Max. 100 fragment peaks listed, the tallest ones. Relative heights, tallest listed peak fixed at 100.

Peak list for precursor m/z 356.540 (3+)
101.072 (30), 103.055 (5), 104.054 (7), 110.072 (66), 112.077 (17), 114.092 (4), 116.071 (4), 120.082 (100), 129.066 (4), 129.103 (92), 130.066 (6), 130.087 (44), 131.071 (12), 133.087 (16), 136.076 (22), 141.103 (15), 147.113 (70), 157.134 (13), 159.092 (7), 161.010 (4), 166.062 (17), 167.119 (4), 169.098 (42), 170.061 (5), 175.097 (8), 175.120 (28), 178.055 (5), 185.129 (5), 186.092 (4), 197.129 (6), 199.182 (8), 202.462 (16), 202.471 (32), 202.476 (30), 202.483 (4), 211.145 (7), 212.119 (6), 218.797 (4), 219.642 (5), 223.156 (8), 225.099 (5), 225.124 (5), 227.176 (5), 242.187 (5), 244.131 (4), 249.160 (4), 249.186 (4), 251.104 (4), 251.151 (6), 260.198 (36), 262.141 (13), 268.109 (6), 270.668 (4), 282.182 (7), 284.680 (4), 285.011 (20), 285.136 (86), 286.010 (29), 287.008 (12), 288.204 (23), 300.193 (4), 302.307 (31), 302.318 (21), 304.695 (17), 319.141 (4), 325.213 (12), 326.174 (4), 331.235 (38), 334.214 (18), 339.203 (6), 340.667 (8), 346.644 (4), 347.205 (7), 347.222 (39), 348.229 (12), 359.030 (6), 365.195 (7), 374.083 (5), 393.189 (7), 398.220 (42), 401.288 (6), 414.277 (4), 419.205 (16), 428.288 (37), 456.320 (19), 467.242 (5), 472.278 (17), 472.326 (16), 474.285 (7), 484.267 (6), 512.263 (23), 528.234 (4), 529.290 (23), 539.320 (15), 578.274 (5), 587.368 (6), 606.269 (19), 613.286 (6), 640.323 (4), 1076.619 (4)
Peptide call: FHINQPALK, 99%
Formula: C50H78N14O12 | Bond coverage: 7 of 8 | From protein: Outer mitochondrial transmembrane helix translocase (ATAD1, F6QV99) | Location: 255-263 | Taxon: Bos taurus | Neutral mass: 1066.598 Da | Order not shown by the fragments: F1-H2
Fragment annotation:
imm. Q: 101.072
imm. H: 110.072
imm. F: 120.082
y1-H2O: 129.103
y1-NH3: 130.087
y1: 147.113
y2-H2O: 242.187
y2: 260.198
int(PAL): 282.182
b2: 285.136
y3: 331.235
int(HIN): 365.195
b3: 398.220
y4: 428.288
a4: 484.267
b4: 512.263
y5-NH3: 539.320
b5: 640.323

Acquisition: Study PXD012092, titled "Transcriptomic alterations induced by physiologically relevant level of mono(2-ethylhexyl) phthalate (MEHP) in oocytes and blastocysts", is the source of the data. The sample derives from Bos taurus. Proteins were cut into peptides with trypsin. MS instrument: Q Exactive.